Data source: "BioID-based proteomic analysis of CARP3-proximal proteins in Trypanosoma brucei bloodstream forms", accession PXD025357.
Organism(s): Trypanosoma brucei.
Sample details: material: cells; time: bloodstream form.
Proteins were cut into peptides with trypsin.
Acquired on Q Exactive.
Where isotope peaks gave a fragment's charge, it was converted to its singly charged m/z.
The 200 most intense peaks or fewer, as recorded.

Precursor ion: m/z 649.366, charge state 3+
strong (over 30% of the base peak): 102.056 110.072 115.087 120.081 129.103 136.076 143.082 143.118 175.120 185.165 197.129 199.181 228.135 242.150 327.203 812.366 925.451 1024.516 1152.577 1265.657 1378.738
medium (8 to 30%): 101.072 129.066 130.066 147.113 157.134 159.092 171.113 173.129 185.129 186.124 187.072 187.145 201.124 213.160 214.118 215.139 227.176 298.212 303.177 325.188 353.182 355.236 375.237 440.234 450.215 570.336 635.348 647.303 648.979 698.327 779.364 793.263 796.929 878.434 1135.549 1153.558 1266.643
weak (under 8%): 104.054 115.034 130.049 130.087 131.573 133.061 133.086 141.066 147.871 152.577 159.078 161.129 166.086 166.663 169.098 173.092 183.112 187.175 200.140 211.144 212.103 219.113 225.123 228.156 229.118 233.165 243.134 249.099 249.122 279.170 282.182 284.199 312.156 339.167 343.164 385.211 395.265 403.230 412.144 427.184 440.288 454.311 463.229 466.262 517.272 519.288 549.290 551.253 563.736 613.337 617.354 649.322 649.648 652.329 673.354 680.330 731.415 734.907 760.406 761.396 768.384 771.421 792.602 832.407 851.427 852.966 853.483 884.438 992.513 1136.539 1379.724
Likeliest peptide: AAVLNVLLQVLNEEHQR (0.99)
Elemental formula: C85H144N26O26
Intensity explained: 37%
Backbone bonds with an ion: 13 of 16
Source protein: Uncharacterized protein (TB927.1.3260, Q4GYP7)
Position in protein: 1234-1250
Organism: Trypanosoma brucei
Residues whose order the peaks leave open: N5-V6
Fragment ions: 101.072 imm Q, 102.056 imm E, 110.072 imm H, 115.087 a2, 143.082 b2, 175.120 y1, 242.150 b3, 284.199 int AVL, 303.177 y2, 327.203 int VLN, 355.236 b4, 440.234 y3, 440.288 int LNVL, 463.229 y7(2+), 698.327 y5, 812.366 y6, 852.966 y14(2+), 925.451 y7, 1024.516 y8, 1135.549 y9-NH3, 1152.577 y9, 1265.657 y10, 1378.738 y11